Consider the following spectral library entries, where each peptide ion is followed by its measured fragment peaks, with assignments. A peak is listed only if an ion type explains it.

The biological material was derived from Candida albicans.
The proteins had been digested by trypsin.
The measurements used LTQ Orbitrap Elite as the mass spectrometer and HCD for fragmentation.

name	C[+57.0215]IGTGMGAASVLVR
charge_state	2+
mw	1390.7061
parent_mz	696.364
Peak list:
(104.05 41) = M immonium
(133.04 138) = a1+
(143.12 28) = IG-CO internal
(171.11 28) = IG internal
(175.12 191) = y1+
(198.09 28) = GTG-H2O internal
(216.10 27) = GTG internal
(246.13 999) = a2+
(274.12 168) = b2+
(274.19 25) = y2+
(331.14 96) = b3+
(387.27 37) = y3+
(573.38 54) = y5+
(644.41 87) = y6+
(715.45 57) = y7+
(772.47 253) = y8+
(903.51 104) = y9+
(960.54 225) = y10+
(1061.58 85) = y11+
(1100.59 53) = y12-H2O+
(1118.61 416) = y12+
Match confidence: 99%

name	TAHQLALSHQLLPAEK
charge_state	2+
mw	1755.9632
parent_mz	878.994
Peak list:
(101.07 107) = Q immonium
(110.07 778) = H immonium
(129.10 411) = y1-H2O+
(130.09 167) = y1-NH3+
(141.10 93) = PA-CO internal
(147.11 320) = y1+
(169.10 152) = PA internal
(173.13 125) = LS-CO internal
(201.12 178) = LS internal
(258.15 213) = y2-H2O+
(266.13 291) = HQ internal
(276.16 132) = y2+
(298.14 226) = PAE internal
(310.15 388) = b3+
(338.19 92) = LSH internal
(347.20 162) = y3+
(438.21 273) = b4+
(444.25 999) = y4+
(544.29 140) = b10++
(551.30 166) = b5+
(557.34 127) = y5+
(600.84 112) = b11++
(622.33 190) = b6+
(735.43 108) = b7+
(1022.57 101) = y9+
(1087.57 121) = b10+
(1200.67 200) = b11+
(1206.69 157) = y11+
(1313.73 230) = b12+
(1319.77 162) = y12+
Match confidence: 99%